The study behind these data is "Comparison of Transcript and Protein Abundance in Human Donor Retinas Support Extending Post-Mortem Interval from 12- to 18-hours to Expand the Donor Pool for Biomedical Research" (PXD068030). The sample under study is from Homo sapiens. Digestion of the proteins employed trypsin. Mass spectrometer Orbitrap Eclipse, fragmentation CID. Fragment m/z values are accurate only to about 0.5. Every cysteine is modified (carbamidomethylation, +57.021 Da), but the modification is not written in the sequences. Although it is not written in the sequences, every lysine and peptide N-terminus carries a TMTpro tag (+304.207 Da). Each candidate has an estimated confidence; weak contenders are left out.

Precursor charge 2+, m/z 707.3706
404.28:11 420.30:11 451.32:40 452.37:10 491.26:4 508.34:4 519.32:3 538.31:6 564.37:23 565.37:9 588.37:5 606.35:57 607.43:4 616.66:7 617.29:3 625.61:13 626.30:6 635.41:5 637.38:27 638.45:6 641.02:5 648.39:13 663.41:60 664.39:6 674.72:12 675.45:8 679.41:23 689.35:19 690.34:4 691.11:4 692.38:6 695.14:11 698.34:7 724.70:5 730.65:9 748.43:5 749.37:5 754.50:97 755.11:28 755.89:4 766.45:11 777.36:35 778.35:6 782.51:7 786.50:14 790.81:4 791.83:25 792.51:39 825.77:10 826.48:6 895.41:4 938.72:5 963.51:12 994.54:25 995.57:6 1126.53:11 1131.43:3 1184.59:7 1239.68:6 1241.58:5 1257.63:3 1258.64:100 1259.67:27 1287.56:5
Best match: DVEEWYIR
Assignment confidence: very high
Alternatives: none
Modifications: only the fixed ones; Cleavages seen: 7 of 7; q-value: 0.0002; Residues whose order the peaks leave open: none
Peak identities:
404.28 11 n/a
420.30 11 b1
451.32 40 y3
452.37 10 y3 iso1
491.26 4 a2
508.34 4 n/a
519.32 3 b2
538.31 6 n/a
564.37 23 n/a
565.37 9 n/a
588.37 5 n/a
606.35 57 n/a
607.43 4 n/a
616.66 7 n/a
617.29 3 n/a
625.61 13 n/a
626.30 6 n/a
635.41 5 n/a
637.38 27 y4
638.45 6 y4 iso1
641.02 5 n/a
648.39 13 b3
663.41 60 n/a
664.39 6 n/a
674.72 12 n/a
675.45 8 n/a
679.41 23 n/a
689.35 19 n/a
690.34 4 n/a
691.11 4 n/a
692.38 6 n/a
695.14 11 n/a
698.34 7 n/a
724.70 5 n/a
730.65 9 n/a
748.43 5 y5-H2O
749.37 5 n/a
754.50 97 n/a
755.11 28 n/a
755.89 4 n/a
766.45 11 y5
777.36 35 b4
778.35 6 b4 iso1
782.51 7 n/a
786.50 14 n/a
790.81 4 n/a
791.83 25 n/a
792.51 39 n/a
825.77 10 n/a
826.48 6 n/a
895.41 4 y6
938.72 5 n/a
963.51 12 b5
994.54 25 y7
995.57 6 y7 iso1
1126.53 11 b6
1131.43 3 n/a
1184.59 7 n/a
1239.68 6 b7
1241.58 5 n/a
1257.63 3 n/a
1258.64 100 n/a
1259.67 27 n/a
1287.56 5 n/a